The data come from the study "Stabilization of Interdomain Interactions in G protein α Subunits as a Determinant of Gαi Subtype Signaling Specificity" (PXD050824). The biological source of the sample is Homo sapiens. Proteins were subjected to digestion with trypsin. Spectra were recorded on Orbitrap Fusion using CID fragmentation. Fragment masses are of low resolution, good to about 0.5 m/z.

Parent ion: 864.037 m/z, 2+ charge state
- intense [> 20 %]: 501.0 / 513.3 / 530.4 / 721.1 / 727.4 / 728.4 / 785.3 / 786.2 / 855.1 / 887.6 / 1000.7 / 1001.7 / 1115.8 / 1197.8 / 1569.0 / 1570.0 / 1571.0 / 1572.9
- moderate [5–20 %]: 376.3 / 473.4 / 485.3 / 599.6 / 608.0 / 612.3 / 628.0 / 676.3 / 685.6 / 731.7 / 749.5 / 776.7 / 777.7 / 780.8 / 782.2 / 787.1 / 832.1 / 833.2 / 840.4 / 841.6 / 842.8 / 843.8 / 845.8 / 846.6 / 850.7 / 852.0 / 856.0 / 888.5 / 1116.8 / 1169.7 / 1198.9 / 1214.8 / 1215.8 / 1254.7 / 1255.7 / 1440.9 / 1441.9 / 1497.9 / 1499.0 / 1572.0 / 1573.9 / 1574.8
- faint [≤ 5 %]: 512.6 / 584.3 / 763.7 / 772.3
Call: (+229.16)-GPEVDIK(+229.16)GPK(+229.16) (low, 50%); else (+229.16)-GPEVDLK(+229.16)GPK(+229.16) (low, 50%)
I/L variants: identical fragment masses.
Observed mass: 1726.059 Da
Fragment assignments, taking the likeliest candidate: 376.3 (y1), 473.4 (y2), 485.3 (a3), 501.0 (y5++), 513.3 (b3), 530.4 (y3), 584.3 (a4), 608.0 (y7++), 612.3 (b4), 628.0 (b8++), 721.1 (y9++), 727.4 (b5), 728.4 (b5 13C), 840.4 (b6), 855.1 (parent-H2O++), 887.6 (y4), 888.5 (y4 13C), 1000.7 (y5), 1001.7 (y5 13C), 1115.8 (y6), 1116.8 (y6 13C), 1169.7 (a7), 1197.8 (b7), 1198.9 (b7 13C), 1214.8 (y7), 1215.8 (y7 13C), 1254.7 (b8), 1255.7 (b8 13C), 1440.9 (y9), 1441.9 (y9 13C)